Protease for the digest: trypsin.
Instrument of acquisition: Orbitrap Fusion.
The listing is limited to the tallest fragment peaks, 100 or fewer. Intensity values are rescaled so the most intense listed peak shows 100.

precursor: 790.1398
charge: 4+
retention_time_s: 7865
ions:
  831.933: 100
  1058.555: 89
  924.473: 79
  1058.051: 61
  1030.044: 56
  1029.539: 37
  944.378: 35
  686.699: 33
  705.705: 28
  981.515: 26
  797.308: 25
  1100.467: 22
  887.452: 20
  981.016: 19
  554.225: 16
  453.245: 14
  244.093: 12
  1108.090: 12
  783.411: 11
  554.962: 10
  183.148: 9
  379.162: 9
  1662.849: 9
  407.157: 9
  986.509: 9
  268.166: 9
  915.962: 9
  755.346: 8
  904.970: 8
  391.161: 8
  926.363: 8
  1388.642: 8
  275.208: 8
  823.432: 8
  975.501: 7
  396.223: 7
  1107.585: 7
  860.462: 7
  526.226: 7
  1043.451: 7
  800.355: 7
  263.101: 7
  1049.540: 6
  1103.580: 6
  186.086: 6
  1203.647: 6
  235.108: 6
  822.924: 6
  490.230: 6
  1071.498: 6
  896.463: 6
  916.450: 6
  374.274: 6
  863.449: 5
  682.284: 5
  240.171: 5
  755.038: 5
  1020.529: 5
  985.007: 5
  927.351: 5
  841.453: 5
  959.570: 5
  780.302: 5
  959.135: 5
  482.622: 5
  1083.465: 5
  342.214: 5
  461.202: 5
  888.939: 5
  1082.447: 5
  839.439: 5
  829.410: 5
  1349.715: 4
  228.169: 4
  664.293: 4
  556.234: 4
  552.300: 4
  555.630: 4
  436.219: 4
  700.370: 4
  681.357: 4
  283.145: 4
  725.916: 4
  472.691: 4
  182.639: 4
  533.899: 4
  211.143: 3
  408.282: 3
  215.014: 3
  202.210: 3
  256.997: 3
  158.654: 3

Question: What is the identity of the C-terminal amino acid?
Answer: Lysine, K.

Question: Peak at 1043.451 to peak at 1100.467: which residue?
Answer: The spacing comes out at 57.016. That corresponds to glycine (G), residue mass 57.021.

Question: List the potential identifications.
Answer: AGDYFQDFVGPLGQPSEFVKDDLEEVKK - 99%

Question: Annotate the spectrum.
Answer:
m/z 183.148: int(PL-CO)
m/z 186.086: int(GQ)
m/z 211.143: int(PL)
m/z 228.169: int(VK)
m/z 235.108: int(DF-CO)
m/z 244.093: b3+
m/z 263.101: int(DF)
m/z 268.166: int(GPL)
m/z 275.208: y2+
m/z 374.274: y3+
m/z 379.162: a4+
m/z 391.161: int(FQD)
m/z 396.223: int(PLGQ)
m/z 407.157: b4+
m/z 461.202: int(PSEF)
m/z 490.230: int(QDFV)
m/z 526.226: a5+
m/z 552.300: y9++
m/z 554.225: b5+
m/z 554.962: y14+++
m/z 682.284: b6+
m/z 686.699: y18+++
m/z 705.705: y19+++
m/z 783.411: y13++
m/z 797.308: b7+
m/z 822.924: y14-H2O++
m/z 823.432: y14-H2O++ 13C
m/z 831.933: y14++
m/z 860.462: y7+
m/z 887.452: y15-NH3++
m/z 915.962: y16-NH3++
m/z 924.473: y16++
m/z 926.363: b8-H2O+
m/z 927.351: b8-NH3+
m/z 944.378: b8+
m/z 975.501: y8+
m/z 981.016: y17++
m/z 981.515: y17++ 13C
m/z 1020.529: y18-H2O++
m/z 1029.539: y18++
m/z 1030.044: y18++ 13C
m/z 1043.451: b9+
m/z 1049.540: y19-NH3++
m/z 1058.051: y19++
m/z 1058.555: y19++ 13C
m/z 1082.447: b10-H2O+
m/z 1100.467: b10+
m/z 1103.580: y9+
m/z 1107.585: y20++
m/z 1108.090: y20++ 13C
m/z 1349.715: y11+
m/z 1662.849: y14+

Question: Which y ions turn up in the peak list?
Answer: y2, y3, y7, y8, y9, y11, y13, y14, y16, y17, y18, y19 and y20.

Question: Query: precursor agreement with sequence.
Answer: The theoretical m/z is 790.1396, which gives an error of +0.3 ppm.

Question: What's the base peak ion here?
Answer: The peak at m/z 831.933 is assigned to y14++, which represents the last 14 residues (PSEFVKDDLEEVKK), charge 2+.

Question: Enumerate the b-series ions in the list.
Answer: b3, b4, b5, b6, b7, b8, b9 and b10.